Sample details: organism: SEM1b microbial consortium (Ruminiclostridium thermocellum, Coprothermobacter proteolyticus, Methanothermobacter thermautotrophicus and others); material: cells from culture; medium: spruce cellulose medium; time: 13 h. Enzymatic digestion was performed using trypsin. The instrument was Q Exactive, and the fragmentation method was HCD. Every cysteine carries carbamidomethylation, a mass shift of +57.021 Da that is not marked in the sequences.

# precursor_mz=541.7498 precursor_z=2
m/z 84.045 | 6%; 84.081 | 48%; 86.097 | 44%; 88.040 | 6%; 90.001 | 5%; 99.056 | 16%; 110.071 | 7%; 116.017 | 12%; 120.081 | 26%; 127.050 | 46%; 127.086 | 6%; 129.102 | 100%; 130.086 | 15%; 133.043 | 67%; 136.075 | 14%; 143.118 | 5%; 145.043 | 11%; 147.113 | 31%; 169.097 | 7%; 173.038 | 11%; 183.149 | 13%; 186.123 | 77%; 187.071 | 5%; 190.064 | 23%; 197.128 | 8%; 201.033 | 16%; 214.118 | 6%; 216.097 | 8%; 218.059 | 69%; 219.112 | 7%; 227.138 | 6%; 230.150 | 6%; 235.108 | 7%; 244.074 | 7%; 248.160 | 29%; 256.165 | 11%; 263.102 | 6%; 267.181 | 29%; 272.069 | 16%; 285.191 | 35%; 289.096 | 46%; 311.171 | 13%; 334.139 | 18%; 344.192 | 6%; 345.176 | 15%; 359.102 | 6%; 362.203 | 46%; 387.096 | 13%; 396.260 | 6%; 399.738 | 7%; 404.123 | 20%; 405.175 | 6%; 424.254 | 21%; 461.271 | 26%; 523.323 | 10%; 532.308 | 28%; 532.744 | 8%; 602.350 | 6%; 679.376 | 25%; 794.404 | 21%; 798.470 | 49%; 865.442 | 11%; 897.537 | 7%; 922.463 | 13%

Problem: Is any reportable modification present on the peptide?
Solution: Nope.

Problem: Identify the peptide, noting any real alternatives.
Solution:
* CGADFAVNTK [99%]

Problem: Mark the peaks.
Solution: 84.081: immonium K-NH3; 88.040: immonium D; 120.081: immonium F; 129.102: y1-H2O+; 130.086: y1-NH3+; 133.043: a1+; 147.113: y1+; 186.123: int(VN-CO); 187.071: int(AD); 190.064: a2+; 214.118: int(VN); 216.097: int(NT); 218.059: b2+; 219.112: int(FA); 230.150: y2-H2O+; 235.108: int(DF-CO); 248.160: y2+; 263.102: int(DF); 289.096: b3+; 334.139: int(ADF); 344.192: y3-H2O+; 345.176: y3-NH3+; 362.203: y3+; 404.123: b4+; 405.175: int(ADFA); 461.271: y4+; 532.308: y5+; 532.744: p-H2O++; 679.376: y6+; 794.404: y7+; 865.442: y8+; 922.463: y9+

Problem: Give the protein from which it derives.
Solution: Alcohol dehydrogenase GroES domain protein (Cthe_0388, A3DCE7, Acetivibrio thermocellus), residues 204 to 213.

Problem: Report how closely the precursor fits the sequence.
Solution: -1.1 ppm, based on a calculated m/z of 541.7504.